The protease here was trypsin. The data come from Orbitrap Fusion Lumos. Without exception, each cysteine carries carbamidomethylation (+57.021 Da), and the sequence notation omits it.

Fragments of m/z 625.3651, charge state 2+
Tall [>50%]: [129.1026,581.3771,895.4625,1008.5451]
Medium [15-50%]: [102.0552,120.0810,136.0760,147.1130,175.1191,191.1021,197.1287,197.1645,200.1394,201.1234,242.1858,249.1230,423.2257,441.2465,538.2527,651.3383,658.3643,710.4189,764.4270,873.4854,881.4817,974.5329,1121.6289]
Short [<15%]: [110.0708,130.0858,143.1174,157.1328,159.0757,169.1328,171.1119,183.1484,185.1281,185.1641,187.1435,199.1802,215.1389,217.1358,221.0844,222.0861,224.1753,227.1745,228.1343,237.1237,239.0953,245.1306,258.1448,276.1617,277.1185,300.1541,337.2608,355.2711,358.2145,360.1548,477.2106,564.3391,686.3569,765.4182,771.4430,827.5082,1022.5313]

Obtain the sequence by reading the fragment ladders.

The precursor ion (m/z 625.3651, charge 2+) has a neutral mass of 1248.716 Da.

y series, C-terminal end first, starting from the mass of water plus a proton (19.018):
y1 147.1130: +128.0952 = K
y3 423.2257: +276.1127 = a gap that could be E + F
y4 538.2527: +115.0270 = D
y5 651.3383: +113.0856 = L/I
y6 764.4270: +113.0887 = L/I
y7 895.4625: +131.0355 = M
y8 1008.5451: +113.0826 = L/I
y9 1121.6289: +113.0838 = L/I
How far from the last y ion to MH+? 128.09 = K

Series: b; read from: N-terminus; start: a proton (1.007):
b2 242.1858: +241.1785 = a gap that could be K + L/I
b3 355.2711: +113.0853 = L/I
b? 827.5082: +472.2371 = an unassigned stretch
(MH+ - H2O) less the final b ion: 404.20 = an unassigned stretch

Partial sequence: KLLMLLD(276.1127 Da)K. L is written for L/I.

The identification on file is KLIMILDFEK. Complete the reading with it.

- FE: calculated 276.111, observed 276.1127
Its calculated mass is 1248.715 Da, and the precursor gives 1248.716.

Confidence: 0.99
Interpreted peaks:
129.1026 y(1)-H2O
1008.5451 y(8)
895.4625 y(7)
120.0810 imm. F
1121.6289 y(9)
147.1130 y(1)
249.1230 int FE-CO
764.4270 y(6)
651.3383 y(5)
423.2257 y(3)
102.0552 imm. E
242.1858 b(2)
538.2527 y(4)
199.1802 int LI-CO
130.0858 y(1)-NH3
217.1358 int IM-CO
227.1745 int LI
358.2145 int LIM
245.1306 int IM
258.1448 y(2)-H2O
224.1753 b(2)-H2O
277.1185 int FE
355.2711 b(3)
337.2608 b(3)-H2O
827.5082 b(7)